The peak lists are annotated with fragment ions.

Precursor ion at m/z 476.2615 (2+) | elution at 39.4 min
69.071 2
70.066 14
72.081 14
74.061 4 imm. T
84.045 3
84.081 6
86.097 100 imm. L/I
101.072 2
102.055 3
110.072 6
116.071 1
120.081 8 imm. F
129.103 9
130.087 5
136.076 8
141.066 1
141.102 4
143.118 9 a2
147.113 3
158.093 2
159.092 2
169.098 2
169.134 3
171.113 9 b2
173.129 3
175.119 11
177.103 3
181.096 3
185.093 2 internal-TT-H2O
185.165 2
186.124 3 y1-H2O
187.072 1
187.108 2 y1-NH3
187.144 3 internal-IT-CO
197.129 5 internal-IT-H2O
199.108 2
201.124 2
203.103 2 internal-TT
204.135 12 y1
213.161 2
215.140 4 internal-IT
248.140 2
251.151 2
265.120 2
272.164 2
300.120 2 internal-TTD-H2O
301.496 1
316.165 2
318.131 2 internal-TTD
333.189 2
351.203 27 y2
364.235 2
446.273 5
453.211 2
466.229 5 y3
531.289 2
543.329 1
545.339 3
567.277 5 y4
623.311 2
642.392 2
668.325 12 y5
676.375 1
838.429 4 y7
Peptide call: LGITTDFK(+57.02), 75%

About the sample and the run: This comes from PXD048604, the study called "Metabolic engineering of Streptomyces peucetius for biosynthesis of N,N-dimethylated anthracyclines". Sample species: Streptomyces peucetius subsp. caesius. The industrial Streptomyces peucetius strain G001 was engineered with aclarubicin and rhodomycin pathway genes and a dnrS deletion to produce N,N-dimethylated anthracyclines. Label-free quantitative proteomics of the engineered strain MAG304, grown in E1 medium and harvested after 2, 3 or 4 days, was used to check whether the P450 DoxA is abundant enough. Peptides were produced with trypsin as the protease. Data were collected with HCD fragmentation on Q Exactive HF.